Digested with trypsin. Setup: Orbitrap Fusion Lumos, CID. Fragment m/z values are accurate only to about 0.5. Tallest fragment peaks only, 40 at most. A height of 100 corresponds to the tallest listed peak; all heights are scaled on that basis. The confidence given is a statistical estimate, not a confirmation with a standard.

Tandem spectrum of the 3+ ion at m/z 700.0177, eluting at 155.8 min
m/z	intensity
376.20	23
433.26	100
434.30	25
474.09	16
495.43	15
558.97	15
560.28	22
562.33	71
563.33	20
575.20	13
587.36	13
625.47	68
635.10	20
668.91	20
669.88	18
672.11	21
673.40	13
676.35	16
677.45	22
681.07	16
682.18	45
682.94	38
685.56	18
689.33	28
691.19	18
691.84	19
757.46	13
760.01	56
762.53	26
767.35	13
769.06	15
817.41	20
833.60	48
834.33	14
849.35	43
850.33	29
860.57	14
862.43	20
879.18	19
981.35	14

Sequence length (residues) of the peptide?
Its length is 16 residues.

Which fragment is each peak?
y1 376.20, y2 433.26, y3 562.33, y5 762.53, y7(2+) 495.43, y8(2+) 560.28, y9(2+) 625.47, b5 587.36, b7 849.35, b11(2+) 668.91, b13(2+) 769.06, b14(2+) 833.60, b13-18(2+) 760.01, y2 13C 434.30, y3 13C 563.33, b7 13C 850.33

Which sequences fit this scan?
VENPFDFMENISLEGK[+229.1629]
Match confidence: 99%

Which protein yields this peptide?
Ribonucleoside-diphosphate reductase subunit M2 (RRM2, P31350), residues 343 to 358.

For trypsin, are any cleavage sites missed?
The peptide contains none.